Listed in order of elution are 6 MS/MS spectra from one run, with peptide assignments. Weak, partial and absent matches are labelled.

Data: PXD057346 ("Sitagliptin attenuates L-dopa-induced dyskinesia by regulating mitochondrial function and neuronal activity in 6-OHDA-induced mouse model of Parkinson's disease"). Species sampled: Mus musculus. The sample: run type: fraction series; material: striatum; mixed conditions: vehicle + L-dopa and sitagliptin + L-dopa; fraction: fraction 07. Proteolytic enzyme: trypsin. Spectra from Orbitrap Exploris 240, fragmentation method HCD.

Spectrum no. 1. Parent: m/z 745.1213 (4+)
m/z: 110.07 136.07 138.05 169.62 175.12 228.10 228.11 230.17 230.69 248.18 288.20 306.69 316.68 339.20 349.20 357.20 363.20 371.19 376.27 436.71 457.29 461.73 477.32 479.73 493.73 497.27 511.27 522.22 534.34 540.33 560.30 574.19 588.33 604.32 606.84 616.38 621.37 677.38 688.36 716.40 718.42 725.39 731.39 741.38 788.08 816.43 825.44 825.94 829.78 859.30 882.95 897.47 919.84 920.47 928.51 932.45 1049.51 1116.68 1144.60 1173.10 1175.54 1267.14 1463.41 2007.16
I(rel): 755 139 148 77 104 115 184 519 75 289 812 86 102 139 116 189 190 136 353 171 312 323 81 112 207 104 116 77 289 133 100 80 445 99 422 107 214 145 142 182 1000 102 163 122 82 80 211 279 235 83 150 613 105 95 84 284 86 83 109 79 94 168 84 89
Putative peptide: (+229.16)-LNMHM(+15.99)NVQN(+0.98)GK(+229.16)WESDPSGTK(+229.16)
Match confidence: probable
Explained intensity: 42%
Ion assignments: y1 = 376.27, y2 = 477.32, y3 = 534.34, y4 = 621.37, y5 = 718.42, y7 = 920.47, y8 = 1049.51, y11++ = 825.44, y12++ = 882.95, b2 = 457.29, b3 = 588.33, b4 = 725.39, b4++ = 363.20, b5++ = 436.71, b6++ = 493.73, imm H = 110.07, tag ion = 230.17, y11++ isotope = 825.94

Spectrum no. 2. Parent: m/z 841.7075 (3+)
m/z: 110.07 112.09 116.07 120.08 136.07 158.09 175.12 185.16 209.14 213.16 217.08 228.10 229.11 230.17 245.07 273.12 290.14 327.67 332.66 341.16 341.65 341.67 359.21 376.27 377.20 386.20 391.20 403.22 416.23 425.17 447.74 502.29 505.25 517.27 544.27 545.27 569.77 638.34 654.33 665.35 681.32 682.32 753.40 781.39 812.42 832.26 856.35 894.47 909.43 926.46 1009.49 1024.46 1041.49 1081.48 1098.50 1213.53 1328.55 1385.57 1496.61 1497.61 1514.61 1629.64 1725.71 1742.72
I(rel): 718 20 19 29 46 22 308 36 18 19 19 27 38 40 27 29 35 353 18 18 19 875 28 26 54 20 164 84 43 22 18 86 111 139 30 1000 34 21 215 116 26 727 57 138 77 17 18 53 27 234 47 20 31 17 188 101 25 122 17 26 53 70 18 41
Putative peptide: (+229.16)-EGEHVIDQ(+0.98)GDDGDNFYVIDR
Match confidence: confident
Explained intensity: 91%
Ion assignments: y1 = 175.12, y2 = 290.14, y3 = 403.22, y4 = 502.29, y5 = 665.35, y6 = 812.42, y7 = 926.46, y8 = 1041.49, y9 = 1098.50, y10 = 1213.53, y11 = 1328.55, y12 = 1385.57, y13 = 1514.61, y14 = 1629.64, y15 = 1742.72, b1 = 359.21, b2 = 416.23, b3 = 545.27, b4 = 682.32, b4++ = 341.67, b5 = 781.39, b5++ = 391.20, b6 = 894.47, b6++ = 447.74, b7 = 1009.49, b7++ = 505.25, b8++ = 569.77, b14++ = 856.35, y1-NH3 = 158.09, y2-NH3 = 273.12, y3-NH3 = 386.20, y7-NH3 = 909.43, y8-NH3 = 1024.46, y9-NH3 = 1081.48, y13-H2O = 1496.61, y15-NH3 = 1725.71, b4-H2O++ = 332.66, a3 = 517.27, a4 = 654.33, a5 = 753.40, VI-CO internal = 185.16, VI internal = 213.16, DQ(+0.98)-CO internal = 217.08, ID internal = 229.11, DQ(+0.98) internal = 245.07, NFY internal = 425.17, imm H = 110.07, imm R-NH3 = 112.09, imm F = 120.08, imm Y = 136.07, tag ion = 230.17, y13-H2O isotope = 1497.61

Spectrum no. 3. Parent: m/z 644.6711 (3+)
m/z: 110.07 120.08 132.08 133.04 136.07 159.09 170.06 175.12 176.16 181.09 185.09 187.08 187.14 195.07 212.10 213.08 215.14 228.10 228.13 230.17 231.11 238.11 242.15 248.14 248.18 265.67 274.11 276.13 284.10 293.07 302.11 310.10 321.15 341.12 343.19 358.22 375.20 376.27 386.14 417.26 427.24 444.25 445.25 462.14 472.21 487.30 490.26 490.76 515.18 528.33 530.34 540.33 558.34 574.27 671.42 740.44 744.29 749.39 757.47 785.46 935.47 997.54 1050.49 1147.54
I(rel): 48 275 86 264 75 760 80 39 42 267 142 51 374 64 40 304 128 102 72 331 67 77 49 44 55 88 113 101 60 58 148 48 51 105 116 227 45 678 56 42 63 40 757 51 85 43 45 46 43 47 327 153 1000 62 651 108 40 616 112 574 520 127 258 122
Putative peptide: (+229.16)-QSIINPDWN(-17.03)FEK(+229.16)
Match confidence: likely
Ion assignments: y1 = 376.27, y4 = 749.39, y4++ = 375.20, y5 = 935.47, y6 = 1050.49, y7 = 1147.54, y7++ = 574.27, b1 = 358.22, b2 = 445.25, b3 = 558.34, b4 = 671.42, b5 = 785.46, b7 = 997.54, y2-H2O = 487.30, b2-H2O = 427.24, b3-H2O = 540.33, a2 = 417.26, a3 = 530.34, a5 = 757.47, PD-CO internal = 185.09, NP internal = 212.10, PD internal = 213.08, IN internal = 228.13, DW-CO internal = 274.11, WN(-17.03) internal = 284.10, DW internal = 302.11, imm F = 120.08, imm W = 159.09, tag ion = 230.17

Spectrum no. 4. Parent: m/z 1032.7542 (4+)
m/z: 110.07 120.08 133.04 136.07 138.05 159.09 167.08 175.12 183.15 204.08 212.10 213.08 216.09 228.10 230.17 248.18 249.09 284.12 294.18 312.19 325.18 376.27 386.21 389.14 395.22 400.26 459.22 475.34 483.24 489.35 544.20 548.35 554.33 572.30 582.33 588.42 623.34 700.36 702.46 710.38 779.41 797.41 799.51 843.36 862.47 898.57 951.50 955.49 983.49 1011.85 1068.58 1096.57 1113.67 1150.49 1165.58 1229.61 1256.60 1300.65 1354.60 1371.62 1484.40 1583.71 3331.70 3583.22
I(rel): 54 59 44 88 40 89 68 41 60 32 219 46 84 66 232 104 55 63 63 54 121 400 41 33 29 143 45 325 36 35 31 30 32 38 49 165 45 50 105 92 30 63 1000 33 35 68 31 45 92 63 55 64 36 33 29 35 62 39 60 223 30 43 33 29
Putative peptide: QTRPVQSWLC(+57.02)DPDAM(+15.99)EQGDTPLTMLQSQVPNIVK(+229.16)
Match confidence: possible
Also possible: QTRPVQSWLC(+57.02)DPDAMEQGDTPLTM(+15.99)LQSQVPNIVK(+229.16) (possible)
These differ only in where the modification sits.
Ion assignments under the best match: y1 = 376.27, y2 = 475.34, y3 = 588.42, y4 = 702.46, y5 = 799.51, y5++ = 400.26, y6 = 898.57, y8 = 1113.67, b3 = 386.21, b5 = 582.33, b6 = 710.38, b7 = 797.41, b8 = 983.49, b9 = 1096.57, b10 = 1256.60, b11 = 1371.62, b13 = 1583.71, b2-H2O = 212.10, b2-NH3 = 213.08, b7-H2O = 779.41, b8-H2O++ = 483.24, b11-NH3 = 1354.60, a5 = 554.33, a8 = 955.49, a9 = 1068.58, QS internal = 216.09, PDA internal = 284.12, TPL-H2O internal = 294.18, TPL internal = 312.19, PVQ internal = 325.18, LC(+57.02)D internal = 389.14, imm C(cam) = 133.04, imm W = 159.09, tag ion = 230.17

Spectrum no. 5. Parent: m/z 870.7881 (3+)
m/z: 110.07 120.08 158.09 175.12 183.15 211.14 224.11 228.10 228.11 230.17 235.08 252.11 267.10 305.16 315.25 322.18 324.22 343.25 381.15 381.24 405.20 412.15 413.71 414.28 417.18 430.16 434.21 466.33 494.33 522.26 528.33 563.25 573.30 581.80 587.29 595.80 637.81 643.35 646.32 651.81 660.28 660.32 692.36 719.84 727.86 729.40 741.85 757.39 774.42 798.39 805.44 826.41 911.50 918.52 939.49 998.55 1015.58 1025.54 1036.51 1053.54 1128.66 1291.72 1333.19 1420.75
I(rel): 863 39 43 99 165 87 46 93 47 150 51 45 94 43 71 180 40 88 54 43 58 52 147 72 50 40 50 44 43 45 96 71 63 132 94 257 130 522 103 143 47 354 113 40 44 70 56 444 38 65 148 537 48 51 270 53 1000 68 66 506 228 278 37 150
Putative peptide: (+229.16)-IANDNS(-18.01)LNHEYLPILGLAEFR
Match confidence: probable
Explained intensity: 87%
Ion assignments: y1 = 175.12, y2 = 322.18, y4 = 522.26, y6 = 692.36, y7 = 805.44, y8 = 918.52, y9 = 1015.58, y10 = 1128.66, y11 = 1291.72, y12 = 1420.75, b1 = 343.25, b2 = 414.28, b3 = 528.33, b4 = 643.35, b5 = 757.39, b6 = 826.41, b7 = 939.49, b8 = 1053.54, b9++ = 595.80, b10++ = 660.32, b11++ = 741.85, b12++ = 798.39, y1-NH3 = 158.09, y2-NH3 = 305.16, y9-NH3 = 998.55, b8-NH3 = 1036.51, b9-NH3++ = 587.29, b10-NH3++ = 651.81, a1 = 315.25, a5 = 729.40, a7 = 911.50, a8 = 1025.54, LP-CO internal = 183.15, LP internal = 211.14, NH-CO internal = 224.11, NH internal = 252.11, HE internal = 267.10, LPI internal = 324.22, NHE internal = 381.15, PILG internal = 381.24, HEY-H2O internal = 412.15, HEY internal = 430.16, S(-18.01)LNH internal = 434.21, PILGL internal = 494.33, imm H = 110.07, imm F = 120.08, tag ion = 230.17

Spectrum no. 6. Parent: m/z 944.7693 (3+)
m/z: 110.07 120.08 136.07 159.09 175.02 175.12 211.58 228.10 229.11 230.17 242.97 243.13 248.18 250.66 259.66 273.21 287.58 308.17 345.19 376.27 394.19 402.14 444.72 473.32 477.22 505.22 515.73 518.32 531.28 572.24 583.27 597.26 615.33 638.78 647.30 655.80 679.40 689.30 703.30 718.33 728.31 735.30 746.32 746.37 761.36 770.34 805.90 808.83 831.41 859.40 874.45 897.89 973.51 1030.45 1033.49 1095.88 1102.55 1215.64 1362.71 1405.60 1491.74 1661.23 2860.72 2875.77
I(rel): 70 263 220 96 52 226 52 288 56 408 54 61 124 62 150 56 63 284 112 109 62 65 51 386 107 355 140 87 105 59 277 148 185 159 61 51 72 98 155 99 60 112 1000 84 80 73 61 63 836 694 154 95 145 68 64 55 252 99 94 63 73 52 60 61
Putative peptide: (+229.16)-N(+0.98)RNGDENYM(+15.99)EFLEVLTEQLDR isolated at M+1
Match confidence: probable
Explained intensity: 35%
Ion assignments: y1 = 175.12, y4 = 531.28, y6 = 761.36, y7 = 874.45, y8 = 973.51, y9 = 1102.55, y10 = 1215.64, y11 = 1362.71, y12 = 1491.74, y12++ = 746.37, b1 = 345.19, b3 = 615.33, b3++ = 308.17, b5++ = 394.19, b7 = 1030.45, b7++ = 515.73, b8++ = 597.26, b10++ = 735.30, b11++ = 808.83, b5-NH3 = 770.34, b10-CH4SO = 1405.60, imm F = 120.08, imm Y = 136.07, tag ion = 230.17